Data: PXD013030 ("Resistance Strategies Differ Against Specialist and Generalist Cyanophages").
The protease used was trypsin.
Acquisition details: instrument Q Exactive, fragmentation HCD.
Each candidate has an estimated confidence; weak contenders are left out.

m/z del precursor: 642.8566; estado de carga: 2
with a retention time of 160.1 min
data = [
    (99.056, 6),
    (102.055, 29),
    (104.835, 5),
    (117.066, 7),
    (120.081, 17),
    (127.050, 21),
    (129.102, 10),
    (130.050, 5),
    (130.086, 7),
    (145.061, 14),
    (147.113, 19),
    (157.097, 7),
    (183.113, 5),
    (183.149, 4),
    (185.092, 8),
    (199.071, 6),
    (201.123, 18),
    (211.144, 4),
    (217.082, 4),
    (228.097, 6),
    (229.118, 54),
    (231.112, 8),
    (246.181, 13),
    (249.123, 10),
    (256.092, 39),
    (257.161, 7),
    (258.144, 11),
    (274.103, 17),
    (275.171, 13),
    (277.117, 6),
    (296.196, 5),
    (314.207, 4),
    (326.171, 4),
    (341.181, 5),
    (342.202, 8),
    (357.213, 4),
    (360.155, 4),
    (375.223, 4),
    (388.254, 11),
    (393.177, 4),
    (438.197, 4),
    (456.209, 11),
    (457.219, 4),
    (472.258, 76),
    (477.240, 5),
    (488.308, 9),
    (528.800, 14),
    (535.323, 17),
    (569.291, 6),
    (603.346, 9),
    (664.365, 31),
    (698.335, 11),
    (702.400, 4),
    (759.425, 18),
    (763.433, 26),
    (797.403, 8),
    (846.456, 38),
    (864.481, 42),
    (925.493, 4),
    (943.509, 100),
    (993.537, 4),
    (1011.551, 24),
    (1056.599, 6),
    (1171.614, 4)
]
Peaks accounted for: immonium E = 102.055; y1-H2O = 129.102; y1-NH3 = 130.086; y1 = 147.113; GV internal = 157.097; LP-CO internal = 183.149; PS internal = 185.092; a2 = 201.123; LP internal = 211.144; b2 = 229.118; y2 = 246.181; a3 = 314.207; DLP internal = 326.171; PSGV internal = 341.181; b3 = 342.202; y3-H2O = 357.213; y3 = 375.223; PSGVD internal = 456.209; PSGVD internal isotope = 457.219; y9²⁺ = 472.258; y4 = 488.308; y10²⁺ = 528.800; PSGVDI internal = 569.291; b7-H2O = 664.365; y6 = 702.400; y7 = 759.425; b8 = 797.403; y8 = 846.456; y9-H2O = 925.493; y9 = 943.509; y10 = 1056.599; y11 = 1171.614
Hits:
  LDLPSGVDIEVK [0.99]
Modifications: none; Monoisotopic mass: 1283.6973 Da; Mass error: +1.1 ppm; Matched intensity: 59%; Bond coverage: 10 of 11; Precursor neutral mass: 1283.699 Da; Order taken from the database: V7-D8
Probably mixed in: GSEFTVEFLQK/2 at m/z 642.83, with b2 = 145.061; b3 = 274.103; y2 = 275.171; y3 = 388.254; y4 = 535.323; y6 = 763.433; y7 = 864.481; y8 = 1011.551